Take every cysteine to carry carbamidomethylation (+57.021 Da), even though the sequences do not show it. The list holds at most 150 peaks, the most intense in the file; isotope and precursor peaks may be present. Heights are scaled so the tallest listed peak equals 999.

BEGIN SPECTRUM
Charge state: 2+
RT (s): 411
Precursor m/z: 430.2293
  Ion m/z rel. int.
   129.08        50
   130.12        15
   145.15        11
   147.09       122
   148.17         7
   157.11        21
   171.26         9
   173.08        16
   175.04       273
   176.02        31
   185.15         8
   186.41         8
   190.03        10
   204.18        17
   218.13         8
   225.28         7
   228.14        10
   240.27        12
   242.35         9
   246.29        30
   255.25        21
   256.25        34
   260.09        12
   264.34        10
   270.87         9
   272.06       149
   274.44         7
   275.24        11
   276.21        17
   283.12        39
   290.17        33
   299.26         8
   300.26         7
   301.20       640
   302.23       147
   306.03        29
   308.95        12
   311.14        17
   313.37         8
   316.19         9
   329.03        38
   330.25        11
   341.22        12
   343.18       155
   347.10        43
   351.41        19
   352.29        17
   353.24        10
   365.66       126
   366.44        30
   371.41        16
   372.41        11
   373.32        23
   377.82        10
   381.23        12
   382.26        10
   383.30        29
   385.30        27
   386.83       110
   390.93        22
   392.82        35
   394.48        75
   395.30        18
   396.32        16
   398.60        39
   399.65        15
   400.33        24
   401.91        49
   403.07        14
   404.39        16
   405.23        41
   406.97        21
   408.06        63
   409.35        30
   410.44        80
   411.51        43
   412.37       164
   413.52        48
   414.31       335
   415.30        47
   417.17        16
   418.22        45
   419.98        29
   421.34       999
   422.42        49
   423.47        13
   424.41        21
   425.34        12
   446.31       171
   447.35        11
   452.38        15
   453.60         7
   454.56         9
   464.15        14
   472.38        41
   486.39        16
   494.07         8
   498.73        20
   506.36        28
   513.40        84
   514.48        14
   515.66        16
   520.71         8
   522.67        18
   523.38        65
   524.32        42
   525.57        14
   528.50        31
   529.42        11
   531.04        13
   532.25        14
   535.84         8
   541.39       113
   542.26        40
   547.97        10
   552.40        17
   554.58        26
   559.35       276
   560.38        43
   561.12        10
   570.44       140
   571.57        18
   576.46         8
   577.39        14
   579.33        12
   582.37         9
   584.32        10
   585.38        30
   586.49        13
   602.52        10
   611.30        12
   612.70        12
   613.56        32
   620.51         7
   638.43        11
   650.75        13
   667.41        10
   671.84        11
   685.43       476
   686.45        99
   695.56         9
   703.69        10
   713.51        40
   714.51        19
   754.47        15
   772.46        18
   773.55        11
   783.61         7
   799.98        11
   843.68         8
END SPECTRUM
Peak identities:
- a2 or y1, 147.09
- b2-H2O, 157.11
- b2, 175.04
- b3-H2O, 272.06
- b3, 290.17
- y3, 301.20
- y7²⁺, 343.18
- b4, 347.10
- y8²⁺, 386.83
- y4, 414.31
- y4 isotope, 415.30
- a5, 418.22
- p-H2O²⁺, 421.34
- b5, 446.31
- b5 isotope, 447.35
- y5, 513.40
- y5 isotope, 514.48
- b6-H2O, 541.39
- b6, 559.35
- b6 isotope, 560.38
- y6, 570.44
- y6 isotope, 571.57
- y7, 685.43
- y7 isotope, 686.45
- b8, 713.51
- b8 isotope, 714.51
Assignment: SSN(+0.98)GVLPGK
Confidence: 0.99
Alternatives: none
Modified residues: deamidation on N3; Monoisotopic mass: 858.4447 Da; Matched intensity: 61%; Backbone bonds with an ion: 7 of 8; Source protein: Uncharacterized protein (Tb05.27M3.100, Q57Z82); Protein positions: 141-149; Organism: Trypanosoma brucei; Precursor neutral mass: 858.444 Da; Order taken from the database: P7-G8

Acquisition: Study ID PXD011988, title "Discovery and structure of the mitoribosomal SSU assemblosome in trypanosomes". The material is from Trypanosoma brucei brucei TREU927. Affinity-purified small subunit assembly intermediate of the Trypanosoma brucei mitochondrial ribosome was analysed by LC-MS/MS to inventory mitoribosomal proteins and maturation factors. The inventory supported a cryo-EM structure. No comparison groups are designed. Sample conditions: strain: TREU927; material: affinity-purified mitoribosomal small subunit assembly intermediate. Protein digestion was performed with trypsin. MS used: LTQ Orbitrap Elite. MS2 resolution: low (0.5 m/z tolerance).